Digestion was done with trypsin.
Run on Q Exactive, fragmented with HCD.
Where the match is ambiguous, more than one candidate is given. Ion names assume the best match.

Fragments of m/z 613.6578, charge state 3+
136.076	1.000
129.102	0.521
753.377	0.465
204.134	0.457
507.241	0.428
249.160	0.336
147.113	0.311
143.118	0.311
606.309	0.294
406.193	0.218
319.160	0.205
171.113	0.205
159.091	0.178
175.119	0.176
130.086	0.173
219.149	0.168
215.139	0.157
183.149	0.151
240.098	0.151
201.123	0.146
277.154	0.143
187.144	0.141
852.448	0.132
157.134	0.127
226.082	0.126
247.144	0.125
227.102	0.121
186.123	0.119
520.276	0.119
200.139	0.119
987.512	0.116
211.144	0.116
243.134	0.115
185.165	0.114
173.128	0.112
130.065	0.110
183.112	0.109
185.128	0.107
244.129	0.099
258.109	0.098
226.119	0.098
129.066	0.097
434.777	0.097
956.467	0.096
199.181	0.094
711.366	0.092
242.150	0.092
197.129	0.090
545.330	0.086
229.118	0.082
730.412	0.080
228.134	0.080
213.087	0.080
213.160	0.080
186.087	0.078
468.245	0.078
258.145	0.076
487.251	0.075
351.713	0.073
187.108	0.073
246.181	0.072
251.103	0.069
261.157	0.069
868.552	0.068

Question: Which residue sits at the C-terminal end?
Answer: The residue is lysine (K).

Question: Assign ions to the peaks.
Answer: 147.11 -> y1; 204.13 -> y2; 319.16 -> y3; 406.19 -> y4; 507.24 -> y5; 606.31 -> y6; 753.38 -> y7; 852.45 -> y8; 277.15 -> b2; 520.28 -> b4; 730.41 -> b6; 987.51 -> b8; 129.10 -> y1-H2O; 130.09 -> y1-NH3; 186.12 -> y2-H2O; 187.11 -> y2-NH3; 249.16 -> a2; 173.13 -> int VT-CO; 183.11 -> int VT-H2O; 183.15 -> int PI-CO; 200.14 -> int QV-CO; 201.12 -> int VT; 211.14 -> int PI; 213.09 -> int DP; 215.14 -> int IE-CO; 219.15 -> int VF-CO; 228.13 -> int QV; 240.10 -> int EQ-H2O; 243.13 -> int IE; 244.13 -> int KD; 247.14 -> int VF; 258.11 -> int EQ; 468.25 -> int PIEQ; 136.08 -> immonium Y

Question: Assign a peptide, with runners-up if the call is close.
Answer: YLKDPIEQVFVTSDGK [99%]

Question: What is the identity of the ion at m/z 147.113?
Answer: That peak, m/z 147.113, is y1: the last residue (K), charge 1+.

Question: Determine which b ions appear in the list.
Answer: b2, b4, b6 and b8.